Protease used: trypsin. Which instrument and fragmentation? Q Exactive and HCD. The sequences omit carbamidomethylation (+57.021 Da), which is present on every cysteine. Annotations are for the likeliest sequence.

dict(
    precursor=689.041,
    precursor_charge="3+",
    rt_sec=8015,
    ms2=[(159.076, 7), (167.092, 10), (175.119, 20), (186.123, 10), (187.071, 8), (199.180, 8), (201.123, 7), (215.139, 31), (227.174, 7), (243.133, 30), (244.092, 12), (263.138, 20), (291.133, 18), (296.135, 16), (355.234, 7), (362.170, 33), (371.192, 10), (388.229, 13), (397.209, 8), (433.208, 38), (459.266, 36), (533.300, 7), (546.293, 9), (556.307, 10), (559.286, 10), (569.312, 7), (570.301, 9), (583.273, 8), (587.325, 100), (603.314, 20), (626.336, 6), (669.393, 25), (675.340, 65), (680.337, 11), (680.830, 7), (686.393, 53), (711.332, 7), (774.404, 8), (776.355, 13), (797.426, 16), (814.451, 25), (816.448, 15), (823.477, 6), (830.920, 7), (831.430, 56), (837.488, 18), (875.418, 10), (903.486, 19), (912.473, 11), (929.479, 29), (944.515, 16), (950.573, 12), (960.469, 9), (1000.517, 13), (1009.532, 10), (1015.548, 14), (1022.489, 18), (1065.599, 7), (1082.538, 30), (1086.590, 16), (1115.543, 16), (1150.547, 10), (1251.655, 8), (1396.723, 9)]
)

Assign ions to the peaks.
175.119,y1
388.229,y3
459.266,y4
587.325,y5
686.393,y6
814.451,y7
929.479,y8
1000.517,y9
1115.543,y10
1396.723,y13
243.133,b2
371.192,b3
556.307,b5
669.393,b6
837.488,b8
950.573,b9
1065.599,b10
533.300,b10(2+)
1251.655,b12
626.336,b12(2+)
570.301,y5-NH3
797.426,y7-NH3
903.486,y17-NH3(2+)
215.139,a2
159.076,int(DA-CO)
186.123,int(GK)
187.071,int(DA)
244.092,int(DQ)
397.209,int(PALD)
583.273,int(PALDAD)

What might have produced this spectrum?
- IEQGKLPALDADQVQANVR, 99%

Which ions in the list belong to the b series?
b2, b3, b5, b6, b8, b9, b10 and b12.